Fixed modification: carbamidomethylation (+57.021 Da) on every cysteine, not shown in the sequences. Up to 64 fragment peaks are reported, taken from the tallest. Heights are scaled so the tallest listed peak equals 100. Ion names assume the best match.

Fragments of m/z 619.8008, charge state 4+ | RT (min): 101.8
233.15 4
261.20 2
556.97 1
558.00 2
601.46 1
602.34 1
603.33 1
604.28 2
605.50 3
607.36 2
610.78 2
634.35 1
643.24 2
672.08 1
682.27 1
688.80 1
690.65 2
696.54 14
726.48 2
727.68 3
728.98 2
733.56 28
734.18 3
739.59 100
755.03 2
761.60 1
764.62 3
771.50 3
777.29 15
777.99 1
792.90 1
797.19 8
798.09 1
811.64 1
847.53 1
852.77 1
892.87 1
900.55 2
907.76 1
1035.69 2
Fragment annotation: y6+ 771.50, y9++ +TIE 558.00, y12++ +NVE 728.98, y15+++ +NDK 605.50, y17+++ +CL 696.54, y18+++ +E 739.59, y18-H2O+++ 733.56, a2+ 233.15, b6+ or y19+++ 777.29
Top candidate: FLECLNDKNVETIEHSDWVK
Est. probability: 0.99
Molecular formula: C109H166N28O36S
Bond coverage: 6 of 19
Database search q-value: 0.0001
Protein: Acetolactate synthase (ilvB, A0A0H3K9N7)
Protein positions: 355-374
Taxon: Staphylococcus aureus

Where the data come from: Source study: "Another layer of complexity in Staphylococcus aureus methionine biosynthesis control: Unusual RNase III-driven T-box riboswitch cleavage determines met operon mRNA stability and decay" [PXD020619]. Sampled organism(s): Staphylococcus aureus subsp. aureus str. Newman. The proteins were cleaved with trypsin. Fragmentation technique: CID. Fragments were measured at unit resolution, so match them within 0.5 m/z.